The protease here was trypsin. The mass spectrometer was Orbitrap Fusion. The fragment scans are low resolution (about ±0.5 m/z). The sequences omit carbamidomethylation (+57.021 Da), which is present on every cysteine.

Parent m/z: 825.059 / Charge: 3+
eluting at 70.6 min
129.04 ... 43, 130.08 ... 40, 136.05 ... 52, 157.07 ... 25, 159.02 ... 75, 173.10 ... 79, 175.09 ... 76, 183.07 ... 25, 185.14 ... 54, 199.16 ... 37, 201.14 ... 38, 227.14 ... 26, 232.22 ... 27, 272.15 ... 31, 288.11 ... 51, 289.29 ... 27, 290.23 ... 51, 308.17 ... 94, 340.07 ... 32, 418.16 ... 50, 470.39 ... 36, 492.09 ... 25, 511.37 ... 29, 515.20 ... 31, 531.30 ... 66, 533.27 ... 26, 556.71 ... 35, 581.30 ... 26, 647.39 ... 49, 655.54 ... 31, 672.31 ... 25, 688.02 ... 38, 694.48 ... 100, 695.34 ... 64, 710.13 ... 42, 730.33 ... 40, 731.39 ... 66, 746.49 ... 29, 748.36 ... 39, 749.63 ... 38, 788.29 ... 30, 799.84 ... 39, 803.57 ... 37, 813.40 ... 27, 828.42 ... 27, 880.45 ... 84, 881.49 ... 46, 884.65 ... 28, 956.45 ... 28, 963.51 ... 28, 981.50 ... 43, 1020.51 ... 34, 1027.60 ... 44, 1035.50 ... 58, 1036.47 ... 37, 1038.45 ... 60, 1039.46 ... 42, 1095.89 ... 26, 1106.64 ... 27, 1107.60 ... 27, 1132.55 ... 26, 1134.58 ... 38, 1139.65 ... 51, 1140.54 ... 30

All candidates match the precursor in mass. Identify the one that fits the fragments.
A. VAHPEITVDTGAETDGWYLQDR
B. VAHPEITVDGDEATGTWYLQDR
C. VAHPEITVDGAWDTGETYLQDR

Answer: B
Per candidate, the matched b and y ions number 10 for A, 15 for B and 11 for C.

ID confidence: 0.99
Peaks accounted for: imm Y = 136.05, y1-H2O+ = 157.07, imm W = 159.02, y1+ = 175.09, y2+ = 290.23, b3+ = 308.17, y3+ = 418.16, y4+ = 531.30, b6+ = 647.39, y5+ = 694.48, b7+ = 748.36, b16-H2O++ = 788.29, y6+ = 880.45, y6+ iso1 = 881.49, y7+ = 981.50, y8+ = 1038.45, y8+ iso1 = 1039.46, b11+ = 1134.58, y9+ = 1139.65, y9+ iso1 = 1140.54